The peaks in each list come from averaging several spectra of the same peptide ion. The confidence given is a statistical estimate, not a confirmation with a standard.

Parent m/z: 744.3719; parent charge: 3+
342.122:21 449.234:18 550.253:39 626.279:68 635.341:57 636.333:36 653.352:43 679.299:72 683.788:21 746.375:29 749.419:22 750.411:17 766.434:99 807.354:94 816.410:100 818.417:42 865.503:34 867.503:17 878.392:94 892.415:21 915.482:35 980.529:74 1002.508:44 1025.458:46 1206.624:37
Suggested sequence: NPGLASLLVDPEFAQEIM(ox)DR
How sure: 90%
Chemical formula: C97H155N25O33S
Backbone bonds with an ion: 9 of 19
Peak identities:
342.122 21 DPE internal
449.234 18 unknown
550.253 39 y4
626.279 68 y10 2+
635.341 57 b7-H2O
636.333 36 b7-NH3
653.352 43 b7
679.299 72 y5
683.788 21 y11 2+
746.375 29 unknown
749.419 22 unknown
750.411 17 unknown
766.434 99 b8
807.354 94 y6
816.410 100 unknown
818.417 42 unknown
865.503 34 b9
867.503 17 unknown
878.392 94 y7
892.415 21 unknown
915.482 35 unknown
980.529 74 b10
1002.508 44 unknown
1025.458 46 y8
1206.624 37 b12

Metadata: The sample was prepared from Zea mays. MS2 fragmentation method: CID.